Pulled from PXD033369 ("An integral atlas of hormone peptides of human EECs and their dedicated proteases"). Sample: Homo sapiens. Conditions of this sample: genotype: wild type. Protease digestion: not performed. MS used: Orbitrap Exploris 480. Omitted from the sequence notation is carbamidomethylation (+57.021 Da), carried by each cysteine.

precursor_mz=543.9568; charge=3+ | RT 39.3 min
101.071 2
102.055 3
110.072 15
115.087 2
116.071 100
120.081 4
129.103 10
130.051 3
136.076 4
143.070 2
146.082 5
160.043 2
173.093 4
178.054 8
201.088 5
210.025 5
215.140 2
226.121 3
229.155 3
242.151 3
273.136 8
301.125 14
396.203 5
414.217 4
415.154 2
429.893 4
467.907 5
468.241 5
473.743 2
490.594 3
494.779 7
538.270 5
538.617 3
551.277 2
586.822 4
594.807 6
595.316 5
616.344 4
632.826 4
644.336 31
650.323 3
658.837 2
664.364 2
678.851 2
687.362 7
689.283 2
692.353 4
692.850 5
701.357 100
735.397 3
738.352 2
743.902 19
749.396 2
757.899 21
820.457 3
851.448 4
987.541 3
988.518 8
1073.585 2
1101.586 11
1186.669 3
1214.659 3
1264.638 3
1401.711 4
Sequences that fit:
* HYLHIRPAPSDNLP [very strong]
Modified residues: none
Monoisotopic mass: 1628.8423 Da
Mass error: +3.8 ppm
Explained intensity: 61%
Cleavages seen: 9 of 13
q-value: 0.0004
Neutral mass: 1628.849 Da
Order taken from the database: H1-L3, P7-A8, P9-S10
Explained peaks: y1 +P (116.071) | y2 +L (229.155) | b3 +HYL (414.217) | b4 +H (551.277) | b5 +I (664.364) | b6 +R (820.457) | b8(2+) +PA (494.779) | b10(2+) +PS (586.822) | b11(2+) +D (644.336) | b12 +N (1401.711) | b12(2+) (701.357) | b13(2+) +L (757.899) | b3-18 (396.203) | b12-18(2+) (692.353) | b12-17(2+) (692.850) | a2 (273.136) | H immonium (110.072) | Y immonium (136.076)